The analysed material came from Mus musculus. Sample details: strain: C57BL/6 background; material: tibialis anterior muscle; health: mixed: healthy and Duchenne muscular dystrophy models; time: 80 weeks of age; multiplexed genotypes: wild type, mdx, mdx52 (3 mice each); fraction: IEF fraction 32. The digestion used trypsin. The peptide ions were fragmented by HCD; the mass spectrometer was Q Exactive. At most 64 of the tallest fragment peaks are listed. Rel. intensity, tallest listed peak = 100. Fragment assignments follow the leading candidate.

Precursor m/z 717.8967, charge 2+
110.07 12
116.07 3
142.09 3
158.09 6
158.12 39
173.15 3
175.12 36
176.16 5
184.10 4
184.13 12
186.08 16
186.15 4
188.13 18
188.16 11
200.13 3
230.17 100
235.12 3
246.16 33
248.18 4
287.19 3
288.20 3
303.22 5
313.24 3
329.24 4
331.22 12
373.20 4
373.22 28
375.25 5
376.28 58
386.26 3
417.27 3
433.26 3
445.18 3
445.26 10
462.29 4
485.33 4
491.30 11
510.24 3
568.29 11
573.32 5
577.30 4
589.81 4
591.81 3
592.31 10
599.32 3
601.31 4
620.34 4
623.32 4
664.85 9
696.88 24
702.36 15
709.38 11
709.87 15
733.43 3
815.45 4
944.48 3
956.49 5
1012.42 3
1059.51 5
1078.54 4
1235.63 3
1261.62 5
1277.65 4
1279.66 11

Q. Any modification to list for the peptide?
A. Yep: a TMT 6/10/11-plex tag on the N-terminus and a TMT 6/10/11-plex tag on K8.

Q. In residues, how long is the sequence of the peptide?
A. Residue count: 8.

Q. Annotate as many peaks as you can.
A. {"230.17": "tag ion", "376.28": "y1", "702.36": "b4", "331.22": "b1", "491.30": "y2", "709.38": "prec-NH3 2+", "445.26": "b2", "573.32": "b3", "1059.51": "b7", "303.22": "a1", "815.45": "b5", "620.34": "y3", "733.43": "y4", "944.48": "b6", "417.27": "a2"}

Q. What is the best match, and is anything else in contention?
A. [TMT6plex]-TNQELEDK[TMT6plex] (99%)

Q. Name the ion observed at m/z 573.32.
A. Peak at m/z 573.32, assigned b3: the first 3 residues (TNQ), charge 1+.

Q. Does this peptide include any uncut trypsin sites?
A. There are none.

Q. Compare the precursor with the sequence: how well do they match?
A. From the calculated m/z, 717.8957, an error of +1.4 ppm follows.